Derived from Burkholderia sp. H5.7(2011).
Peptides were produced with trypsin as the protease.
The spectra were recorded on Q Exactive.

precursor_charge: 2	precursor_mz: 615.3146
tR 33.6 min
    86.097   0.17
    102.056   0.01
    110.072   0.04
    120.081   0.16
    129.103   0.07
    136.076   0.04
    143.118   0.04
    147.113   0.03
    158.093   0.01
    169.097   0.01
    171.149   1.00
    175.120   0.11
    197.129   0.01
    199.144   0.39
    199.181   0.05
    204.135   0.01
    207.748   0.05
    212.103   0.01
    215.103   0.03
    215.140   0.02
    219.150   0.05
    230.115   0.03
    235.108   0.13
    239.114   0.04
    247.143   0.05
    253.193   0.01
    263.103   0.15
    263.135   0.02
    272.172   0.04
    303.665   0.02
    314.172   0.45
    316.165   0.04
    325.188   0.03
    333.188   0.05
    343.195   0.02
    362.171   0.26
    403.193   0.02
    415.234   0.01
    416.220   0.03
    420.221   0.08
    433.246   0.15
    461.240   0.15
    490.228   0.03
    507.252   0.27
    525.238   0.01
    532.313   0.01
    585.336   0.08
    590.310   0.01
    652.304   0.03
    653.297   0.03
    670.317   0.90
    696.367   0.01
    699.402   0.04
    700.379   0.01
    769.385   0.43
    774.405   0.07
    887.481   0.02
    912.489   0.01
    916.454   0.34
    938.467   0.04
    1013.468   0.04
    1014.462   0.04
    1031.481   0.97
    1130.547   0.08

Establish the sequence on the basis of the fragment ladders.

Precursor (2+) at m/z 615.3146: neutral mass 1228.615 Da.

Take water plus a proton (19.018) as the start and read the y series from the C-terminus:
y1 175.120: +156.102 = R
y3 333.188: +158.068 = possibly A + S, or G + T
y4 420.221: +87.033 = S
y5 507.252: +87.031 = S
y6 670.317: +163.065 = Y
y7 769.385: +99.068 = V
y8 916.454: +147.069 = F
y9 1031.481: +115.027 = D
y10 1130.547: +99.066 = V
The whole peptide (MH+) lies 99.07 above the last y ion, matching V

We read the b series from the N-terminus, starting from a proton (1.007):
b2 199.144: +198.137 = a gap consistent with V + V
b3 314.172: +115.028 = D
b4 461.240: +147.068 = F

These steps get as far as VVDFVYSS<158.068>R, leaving the gaps open.

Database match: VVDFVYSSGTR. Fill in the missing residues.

GT weighs 158.069, for the gap of 158.068.
Calculated mass 1228.609 Da; observed 1228.615 Da.

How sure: high, 99%
Peak labels: {"171.149": "a2", "1031.481": "y9", "670.317": "y6", "314.172": "b3", "769.385": "y7", "199.144": "b2", "916.454": "y8", "507.252": "y5", "362.171": "internal VDF", "120.081": "imm(F)", "263.103": "internal DF", "433.246": "a4", "461.240": "b4", "235.108": "internal DF-CO", "175.120": "y1", "1130.547": "y10", "420.221": "y4", "247.143": "internal FV", "219.150": "internal FV-CO", "333.188": "y3", "136.076": "imm(Y)", "1014.462": "y9-NH3", "1013.468": "y9-H2O", "316.165": "y3-NH3", "215.103": "internal VD", "652.304": "y6-H2O", "490.228": "y5-NH3", "403.193": "y4-NH3", "525.238": "internal DFVY", "158.093": "y1-NH3"}